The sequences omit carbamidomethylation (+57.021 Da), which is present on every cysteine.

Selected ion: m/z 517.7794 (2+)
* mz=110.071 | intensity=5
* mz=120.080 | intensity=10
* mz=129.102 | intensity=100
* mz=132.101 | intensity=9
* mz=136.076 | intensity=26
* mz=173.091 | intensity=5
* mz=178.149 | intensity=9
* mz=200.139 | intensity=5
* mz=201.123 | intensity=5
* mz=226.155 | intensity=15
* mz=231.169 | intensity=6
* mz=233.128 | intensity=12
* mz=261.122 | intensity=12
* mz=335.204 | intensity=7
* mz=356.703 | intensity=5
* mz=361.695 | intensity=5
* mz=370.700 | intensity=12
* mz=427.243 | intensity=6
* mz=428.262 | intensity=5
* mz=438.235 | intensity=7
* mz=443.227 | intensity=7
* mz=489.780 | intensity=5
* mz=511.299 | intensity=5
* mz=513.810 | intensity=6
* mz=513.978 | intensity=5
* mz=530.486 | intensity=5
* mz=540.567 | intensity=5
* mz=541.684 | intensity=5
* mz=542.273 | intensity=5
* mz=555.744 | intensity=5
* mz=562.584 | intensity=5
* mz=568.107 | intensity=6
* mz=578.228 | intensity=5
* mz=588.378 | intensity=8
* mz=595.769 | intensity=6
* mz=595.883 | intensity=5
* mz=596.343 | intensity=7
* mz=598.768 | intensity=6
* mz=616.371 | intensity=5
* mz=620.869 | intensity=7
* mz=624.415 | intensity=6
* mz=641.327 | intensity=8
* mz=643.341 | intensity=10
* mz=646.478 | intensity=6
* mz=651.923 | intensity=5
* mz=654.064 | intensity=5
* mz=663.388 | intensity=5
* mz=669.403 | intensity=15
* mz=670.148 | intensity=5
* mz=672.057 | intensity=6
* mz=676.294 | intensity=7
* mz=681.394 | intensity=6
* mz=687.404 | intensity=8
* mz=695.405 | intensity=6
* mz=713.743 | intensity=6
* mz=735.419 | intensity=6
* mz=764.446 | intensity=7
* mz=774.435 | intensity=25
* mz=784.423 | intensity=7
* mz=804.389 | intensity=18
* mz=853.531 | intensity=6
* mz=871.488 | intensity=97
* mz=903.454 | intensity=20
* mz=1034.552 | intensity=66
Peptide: YPSAQEKVL
ID confidence: 80%
Close rivals: YPSDKVNVL [20%]
More than one sequence is compatible with the scan.
Interpreted peaks (first sequence):
- 132.101: y1
- 136.076: imm. Y
- 231.169: y2
- 233.128: a2
- 261.122: b2
- 335.204: y6-H2O++
- 427.243: y8-H2O++
- 443.227: b8-H2O++
- 616.371: y5
- 641.327: int. PSAQEK
- 676.294: b6
- 687.404: y6
- 774.435: y7
- 804.389: b7
- 871.488: y8
- 903.454: b8
- 1034.552: precursor

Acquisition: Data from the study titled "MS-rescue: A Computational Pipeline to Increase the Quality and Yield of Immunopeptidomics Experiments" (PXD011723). Biological source: Homo sapiens. Conditions of this sample: strain: Jurkat; material: cells; health: T-cell acute lymphoblastic leukemia; treatment: lysis with Triton X-100; dose: 0.113% (w/v); detergent concentration: high relative to critical micelle concentration; extract: HLA class I immunoprecipitation (W6/32); fraction: pooled odd fractions. Proteolytic digestion was not part of the sample preparation. Source instrument: Orbitrap Fusion Lumos.